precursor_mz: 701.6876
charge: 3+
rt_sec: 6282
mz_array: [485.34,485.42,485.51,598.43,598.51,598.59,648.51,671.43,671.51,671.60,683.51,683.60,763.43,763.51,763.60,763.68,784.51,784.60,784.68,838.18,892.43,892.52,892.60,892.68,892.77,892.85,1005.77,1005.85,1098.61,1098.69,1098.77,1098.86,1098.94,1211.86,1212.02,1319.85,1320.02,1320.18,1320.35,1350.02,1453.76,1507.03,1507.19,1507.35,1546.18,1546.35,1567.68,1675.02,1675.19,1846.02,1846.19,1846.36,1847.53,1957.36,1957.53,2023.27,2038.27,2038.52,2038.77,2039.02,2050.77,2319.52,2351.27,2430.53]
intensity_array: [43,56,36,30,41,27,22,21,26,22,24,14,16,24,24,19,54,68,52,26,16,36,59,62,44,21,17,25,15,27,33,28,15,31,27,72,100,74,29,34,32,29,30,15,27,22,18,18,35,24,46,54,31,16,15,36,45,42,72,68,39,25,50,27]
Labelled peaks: 485.42: y4, 648.51: y5 +Y, 763.60: y6 +D, 892.68: y7 +E, 1005.85: y8 +I, 1320.02: y11 +DQA, 1546.18: y13 +LI, 1675.19: y14 +E, 838.18: y14++, 671.51: b6, 784.60: b7 +I, 1098.77: b10 +DQA, 1211.86: b11 +I, 1957.36: b17
Best hit: ADEIELIDQAIEDYPLQK
Probability: 90%
Modifications: none; Calculated monoisotopic mass: 2102.0419 Da; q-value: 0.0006; Protein match: Asparagine--tRNA ligase (asnS, Q6MUF2); Precursor neutral mass: 2102.041 Da; Specificity: one end was not made by the enzyme

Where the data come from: Organisms in this study: Mycoplasmoides genitalium G37 and Mycoplasma mycoides subsp. capri str. GM12. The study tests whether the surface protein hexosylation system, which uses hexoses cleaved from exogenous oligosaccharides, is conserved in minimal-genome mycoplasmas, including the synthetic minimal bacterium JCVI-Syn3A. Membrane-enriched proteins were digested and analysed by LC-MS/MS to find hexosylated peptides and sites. Stationary-phase cells grown in SP4 with maltose, PBS-washed, osmotically lysed, membranes pelleted at 36,000 x g; Rapigest, reduction/alkylation, trypsin/Lys-C digest, C18 cleanup; nanoLC C18 on Orbitrap Velos Pro, top-18 CID DDA. Proteins were digested with trypsin. The instrument used was LTQ Orbitrap Velos Pro. Fragment masses are of low resolution, good to about 0.5 m/z.